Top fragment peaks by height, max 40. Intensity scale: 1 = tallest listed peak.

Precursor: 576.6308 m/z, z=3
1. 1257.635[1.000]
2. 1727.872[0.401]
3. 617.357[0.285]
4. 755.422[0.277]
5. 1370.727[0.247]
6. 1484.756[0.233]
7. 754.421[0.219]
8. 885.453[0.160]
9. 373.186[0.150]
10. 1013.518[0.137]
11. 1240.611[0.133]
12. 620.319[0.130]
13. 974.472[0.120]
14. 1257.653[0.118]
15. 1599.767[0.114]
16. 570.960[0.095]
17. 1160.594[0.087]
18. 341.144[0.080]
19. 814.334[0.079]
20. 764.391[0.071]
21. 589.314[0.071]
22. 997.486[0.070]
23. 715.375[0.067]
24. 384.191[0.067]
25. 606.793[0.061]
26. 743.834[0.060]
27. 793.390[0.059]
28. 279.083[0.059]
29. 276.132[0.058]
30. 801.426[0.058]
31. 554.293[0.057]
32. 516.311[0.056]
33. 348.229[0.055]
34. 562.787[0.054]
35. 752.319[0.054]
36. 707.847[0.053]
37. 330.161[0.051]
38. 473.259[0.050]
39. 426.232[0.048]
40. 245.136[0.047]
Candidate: KN[Deamidated]NIPFQMHTVELR 0.75; alternatively KNN[Deamidated]IPFQMHTVELR 0.25
The site of the modification is ambiguous.
From protein: Glutathione S-transferase theta-1 (Gstt1, Q64471)
Protein positions: 23-36
Peak assignments under the best match: 516.311 y4 | 617.357 y5 | 754.421 y6 | 885.453 y7 | 1013.518 y8 | 1160.594 y9 | 1257.635 y10 | 1370.727 y11 | 1484.756 y12 | 1599.767 y13 | 715.375 b6 | 974.472 b8 | 606.793 b10^2 | 1240.611 y10-17 | 620.319 y10-18^2 | 341.144 b3-17 | 570.960 parent-17^3 | 1727.872 parent | 276.132 internal FQ | 373.186 internal PFQ

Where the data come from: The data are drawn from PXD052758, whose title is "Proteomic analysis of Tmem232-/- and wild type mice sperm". Organism of origin: Mus musculus. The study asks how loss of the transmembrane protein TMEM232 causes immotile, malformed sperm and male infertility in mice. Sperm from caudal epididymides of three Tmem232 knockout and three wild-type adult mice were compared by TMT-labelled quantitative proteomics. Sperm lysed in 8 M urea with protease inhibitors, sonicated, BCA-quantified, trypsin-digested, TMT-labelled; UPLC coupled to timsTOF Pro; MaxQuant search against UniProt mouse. Digestion protease: trypsin. Tandem mass spectra were obtained on timsTOF Pro. Processing: isotope clusters collapsed and converted to charge 1; other peaks left as measured.